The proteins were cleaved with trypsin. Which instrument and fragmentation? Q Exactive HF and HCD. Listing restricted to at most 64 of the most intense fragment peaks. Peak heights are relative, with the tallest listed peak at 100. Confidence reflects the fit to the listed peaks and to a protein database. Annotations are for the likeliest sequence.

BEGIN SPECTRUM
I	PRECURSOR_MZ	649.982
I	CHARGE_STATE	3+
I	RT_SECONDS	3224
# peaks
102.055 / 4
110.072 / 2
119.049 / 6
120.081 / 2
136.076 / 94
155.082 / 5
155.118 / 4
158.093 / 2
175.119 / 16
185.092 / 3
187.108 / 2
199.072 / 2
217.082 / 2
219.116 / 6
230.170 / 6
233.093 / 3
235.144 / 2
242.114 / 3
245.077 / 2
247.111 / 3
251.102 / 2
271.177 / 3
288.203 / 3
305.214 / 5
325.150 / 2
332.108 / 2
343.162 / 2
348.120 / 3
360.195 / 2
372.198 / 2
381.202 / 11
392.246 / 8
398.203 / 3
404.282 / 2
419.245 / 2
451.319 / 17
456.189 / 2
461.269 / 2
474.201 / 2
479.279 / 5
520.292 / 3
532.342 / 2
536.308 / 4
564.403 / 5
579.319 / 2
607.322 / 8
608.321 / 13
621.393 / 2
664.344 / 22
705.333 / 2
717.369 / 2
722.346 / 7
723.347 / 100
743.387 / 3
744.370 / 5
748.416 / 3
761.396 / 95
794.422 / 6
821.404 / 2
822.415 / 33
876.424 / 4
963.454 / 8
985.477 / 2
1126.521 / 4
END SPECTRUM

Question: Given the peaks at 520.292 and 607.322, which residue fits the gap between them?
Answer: Measured gap 87.030 versus residue mass 87.032: a match to serine (S).

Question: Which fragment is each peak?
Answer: [(175.119, "y1"), (288.203, "y2"), (419.245, "y3"), (520.292, "y4"), (607.322, "y5"), (664.344, "y6"), (761.396, "y7"), (381.202, "y7++"), (876.424, "y8"), (963.454, "y9"), (1126.521, "y10"), (392.246, "b1"), (479.279, "b2"), (608.321, "b3"), (723.347, "b4"), (822.415, "b5"), (985.477, "b6"), (158.093, "y1-NH3"), (271.177, "y2-NH3"), (743.387, "y7-H2O"), (744.370, "y7-NH3"), (372.198, "y7-H2O++"), (461.269, "b2-H2O"), (705.333, "b4-H2O"), (794.422, "a5"), (155.082, "internal PG"), (199.072, "internal SE-H2O"), (217.082, "internal SE"), (233.093, "internal TM"), (242.114, "internal PGS"), (245.077, "internal ED"), (251.102, "internal YS"), (332.108, "internal SED"), (343.162, "internal PGST"), (474.201, "internal PGSTM"), (102.055, "imm E"), (136.076, "imm Y"), (305.214, "tag ion")]

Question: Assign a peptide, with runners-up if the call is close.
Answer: [TMTpro]-SSEDVYSDPGSTMLR
Match confidence: firm, 99%

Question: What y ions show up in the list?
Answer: y1, y2, y3, y4, y5, y6, y7, y8, y9 and y10.

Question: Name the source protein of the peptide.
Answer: Probable glutamyl endopeptidase, chloroplastic (GEP, Q8VZF3), residues 515 to 529 (other genes whose proteins hold it: 4).